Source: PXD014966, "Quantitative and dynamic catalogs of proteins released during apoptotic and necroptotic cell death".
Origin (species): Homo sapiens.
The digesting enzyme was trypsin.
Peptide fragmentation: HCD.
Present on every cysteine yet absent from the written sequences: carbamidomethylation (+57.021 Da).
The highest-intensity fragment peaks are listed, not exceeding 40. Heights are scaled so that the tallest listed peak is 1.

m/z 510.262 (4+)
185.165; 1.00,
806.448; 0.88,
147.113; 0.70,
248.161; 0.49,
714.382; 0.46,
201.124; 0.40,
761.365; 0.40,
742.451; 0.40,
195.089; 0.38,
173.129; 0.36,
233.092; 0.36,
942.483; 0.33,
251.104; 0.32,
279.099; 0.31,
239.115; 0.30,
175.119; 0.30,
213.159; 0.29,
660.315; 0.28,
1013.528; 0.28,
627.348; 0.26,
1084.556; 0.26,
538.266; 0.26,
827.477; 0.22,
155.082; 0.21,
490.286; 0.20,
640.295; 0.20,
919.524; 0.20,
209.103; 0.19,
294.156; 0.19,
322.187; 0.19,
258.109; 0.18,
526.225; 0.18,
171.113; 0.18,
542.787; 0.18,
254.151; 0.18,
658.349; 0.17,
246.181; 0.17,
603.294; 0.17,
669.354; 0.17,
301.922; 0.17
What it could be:
- YDIAHTPGVAADLSHIETK: firm, 99%
Monoisotopic mass: 2037.0167 Da
Share of listed intensity explained: 38%
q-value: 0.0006
Protein match: Malate dehydrogenase, mitochondrial (MDH2, P40926)
Species: Homo sapiens
Precursor neutral mass: 2037.019 Da
Cleavage: one end was not made by the enzyme
Peak identities:
- y1, 147.113
- y2, 248.161
- y4, 490.286
- y5, 627.348
- y6, 714.382
- y7, 827.477
- y8, 942.483
- y9, 1013.528
- y10, 1084.556
- y10++, 542.787
- y13++, 669.354
- b2, 279.099
- a2, 251.104
- internal PGV, 254.151
- internal AAD, 258.109
- internal IAH, 322.187